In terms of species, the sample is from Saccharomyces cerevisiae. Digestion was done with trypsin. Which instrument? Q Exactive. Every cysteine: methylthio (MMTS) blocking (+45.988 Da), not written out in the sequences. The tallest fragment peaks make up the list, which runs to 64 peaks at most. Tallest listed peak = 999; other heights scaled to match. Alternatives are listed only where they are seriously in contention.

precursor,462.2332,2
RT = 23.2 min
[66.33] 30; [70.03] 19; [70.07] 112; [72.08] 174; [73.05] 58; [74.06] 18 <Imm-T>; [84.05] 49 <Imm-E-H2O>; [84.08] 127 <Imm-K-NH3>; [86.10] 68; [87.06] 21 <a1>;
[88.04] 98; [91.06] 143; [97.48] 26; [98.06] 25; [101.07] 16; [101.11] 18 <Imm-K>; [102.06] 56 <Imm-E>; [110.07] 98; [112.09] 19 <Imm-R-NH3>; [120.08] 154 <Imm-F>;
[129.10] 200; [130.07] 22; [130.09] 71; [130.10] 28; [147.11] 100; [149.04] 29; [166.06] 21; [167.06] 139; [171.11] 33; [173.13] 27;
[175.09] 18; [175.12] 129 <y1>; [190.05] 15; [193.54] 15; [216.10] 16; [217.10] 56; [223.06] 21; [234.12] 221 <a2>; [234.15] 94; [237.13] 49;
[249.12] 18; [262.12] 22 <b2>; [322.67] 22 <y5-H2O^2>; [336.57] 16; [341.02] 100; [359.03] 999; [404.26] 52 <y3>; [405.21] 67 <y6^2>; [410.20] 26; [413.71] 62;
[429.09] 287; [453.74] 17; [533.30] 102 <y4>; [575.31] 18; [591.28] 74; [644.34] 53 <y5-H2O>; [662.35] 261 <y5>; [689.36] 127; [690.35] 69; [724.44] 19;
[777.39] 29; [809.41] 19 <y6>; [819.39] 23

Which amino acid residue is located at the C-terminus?
That is arginine (R).

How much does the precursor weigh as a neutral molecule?
Neutral mass: 922.452 Da; formula: (m/z − 1.00728) × 2.

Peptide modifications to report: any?
No, none to report.

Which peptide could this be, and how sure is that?
NFEETKR
Match probability: 95%

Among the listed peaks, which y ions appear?
y1, y3, y4, y5 and y6.

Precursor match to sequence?
Error in ppm: +1.1 (calculated m/z 462.2327).

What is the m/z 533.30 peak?
The signal at m/z 533.30 is annotated y4: the last 4 residues (ETKR), charge 1+.

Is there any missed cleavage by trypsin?
Cleavage was missed after K6, for a total of 1.